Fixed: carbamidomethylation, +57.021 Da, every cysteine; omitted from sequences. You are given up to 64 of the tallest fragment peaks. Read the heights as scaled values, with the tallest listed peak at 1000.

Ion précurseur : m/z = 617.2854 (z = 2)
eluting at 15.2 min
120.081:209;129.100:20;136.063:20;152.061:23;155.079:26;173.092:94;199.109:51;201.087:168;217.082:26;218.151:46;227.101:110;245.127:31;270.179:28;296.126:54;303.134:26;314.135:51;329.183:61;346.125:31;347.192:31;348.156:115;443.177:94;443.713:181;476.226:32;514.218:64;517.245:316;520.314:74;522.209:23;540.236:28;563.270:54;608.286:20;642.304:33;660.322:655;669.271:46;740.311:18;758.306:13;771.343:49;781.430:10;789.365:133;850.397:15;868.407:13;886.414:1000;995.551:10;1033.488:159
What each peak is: y2+ +AK 218.15, y3+ +E 347.19, y5+ +SE 563.27, y6+ +P 660.32, y7+ +E 789.37, y8+ +P 886.41, y8++ 443.71, y9+ +F 1033.49, y9++ 517.25, b2+ +AE 201.09, b3+ +F 348.16, y3-H2O+ 329.18, y6-H2O+ 642.30, y8-H2O+ 868.41, a2+ 173.09, p-H2O++ 608.29, internal-PE-CO 199.11, internal-SE 217.08, internal-PE 227.10, internal-FP 245.13, internal-EPS-H2O 296.13, internal-EPS 314.14, internal-SEE 346.13, internal-EPSE 443.18, internal-PSEEA 514.22, internal-PEPSEE 669.27, immonium F 120.08
Possible peptides: {"AEFPEPSEEAK": 0.99}
Modified residues: none
Chemical formula: C54H80N12O21
Calculated mass: 1232.5561 Da
Precursor mass error: +0.1 ppm
Bond coverage: 7 of 10
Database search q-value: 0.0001
Neutral mass: 1232.556 Da

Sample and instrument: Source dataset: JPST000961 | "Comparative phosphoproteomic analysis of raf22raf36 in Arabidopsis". The sample was sourced from Arabidopsis thaliana. Proteolysis was carried out with trypsin. The instrument was TripleTOF 5600.